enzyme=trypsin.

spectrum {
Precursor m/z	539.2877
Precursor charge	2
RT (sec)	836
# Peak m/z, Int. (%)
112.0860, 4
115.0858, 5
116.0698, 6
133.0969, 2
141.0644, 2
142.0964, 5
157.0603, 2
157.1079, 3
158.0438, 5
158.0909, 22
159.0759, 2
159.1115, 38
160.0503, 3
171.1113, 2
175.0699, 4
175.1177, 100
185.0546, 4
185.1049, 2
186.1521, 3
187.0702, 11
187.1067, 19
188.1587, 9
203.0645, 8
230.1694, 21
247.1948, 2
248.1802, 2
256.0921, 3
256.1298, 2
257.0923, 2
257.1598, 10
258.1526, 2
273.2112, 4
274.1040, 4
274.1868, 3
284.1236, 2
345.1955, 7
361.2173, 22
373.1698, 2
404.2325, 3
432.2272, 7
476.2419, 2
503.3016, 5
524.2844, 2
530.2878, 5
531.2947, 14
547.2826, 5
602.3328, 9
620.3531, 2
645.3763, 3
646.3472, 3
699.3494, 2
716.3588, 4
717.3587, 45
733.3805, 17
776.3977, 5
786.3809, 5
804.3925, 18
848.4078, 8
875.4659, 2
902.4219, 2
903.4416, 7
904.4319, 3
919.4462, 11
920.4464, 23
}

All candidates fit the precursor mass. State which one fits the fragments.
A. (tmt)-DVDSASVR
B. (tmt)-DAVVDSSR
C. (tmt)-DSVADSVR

Answer C: (tmt)-DSVADSVR.

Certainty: confident
Marked peaks: y(1)+ = 175.1177, b(5)+ = 717.3587, internal SV-CO = 159.1115, y(3)+ = 361.2173, y(1)-NH3+ = 158.0909, whole tag = 230.1694, internal SV = 187.1067, b(6)+ = 804.3925, y(7)+ = 733.3805, b(3)+ = 531.2947, internal AD = 187.0702, y(2)-NH3+ = 257.1598, b(4)+ = 602.3328, internal DS = 203.0645, b(1)+ = 345.1955, b(2)+ = 432.2272, a(6)+ = 776.3977, b(6)-H2O+ = 786.3809, parent-H2O++ = 530.2878, y(5)+ = 547.2826, a(3)+ = 503.3016, imm R-NH3 = 112.0860, internal DS-H2O = 185.0546, internal DS-CO = 175.0699, internal ADS = 274.1040, y(7)-NH3+ = 716.3588, y(6)+ = 646.3472, y(2)+ = 274.1868, internal ADS-H2O = 256.0921, y(1)-H2O+ = 157.1079, a(2)+ = 404.2325, y(4)+ = 476.2419, b(5)-H2O+ = 699.3494, internal SVAD = 373.1698, internal VA = 171.1113, internal AD-CO = 159.0759